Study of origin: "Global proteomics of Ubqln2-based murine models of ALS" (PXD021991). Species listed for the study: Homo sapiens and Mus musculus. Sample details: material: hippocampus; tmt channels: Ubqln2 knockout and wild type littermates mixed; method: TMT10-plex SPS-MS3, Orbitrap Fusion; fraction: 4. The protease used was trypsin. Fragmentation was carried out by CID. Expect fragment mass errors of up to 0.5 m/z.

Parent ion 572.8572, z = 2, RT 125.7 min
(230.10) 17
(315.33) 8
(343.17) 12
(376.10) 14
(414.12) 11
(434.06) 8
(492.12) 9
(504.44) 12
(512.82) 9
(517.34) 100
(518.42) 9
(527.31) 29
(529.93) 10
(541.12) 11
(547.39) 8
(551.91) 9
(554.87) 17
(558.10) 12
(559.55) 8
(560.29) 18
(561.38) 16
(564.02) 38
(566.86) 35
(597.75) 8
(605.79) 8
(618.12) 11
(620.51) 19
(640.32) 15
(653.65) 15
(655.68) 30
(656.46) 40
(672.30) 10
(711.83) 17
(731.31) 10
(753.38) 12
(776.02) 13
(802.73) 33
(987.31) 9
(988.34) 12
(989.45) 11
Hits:
1. [TMT6plex]-IAILLC[Carbamidomethyl]GR, 0.99
PTMs: a TMT 6/10/11-plex tag on the N-terminus and carbamidomethylation on C6 | Formula: C48[13C]4H94N13[15N]O12S | Calculated mass: 1143.7001 Da | Mass error: -0.2 ppm | Intensity explained: 20% | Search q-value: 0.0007 | Protein: Serine/threonine-protein kinase MRCK beta (Cdc42bpb, Q7TT50) | Protein positions: 1293-1300 | Organism: Mus musculus | Residues the ladder does not order: C6-R8
Identified fragments:
564.02  precursor-H2O++
527.31  b3
640.32  b4
753.38  b5
343.17  b1
618.12  y5
414.12  b2
731.31  y6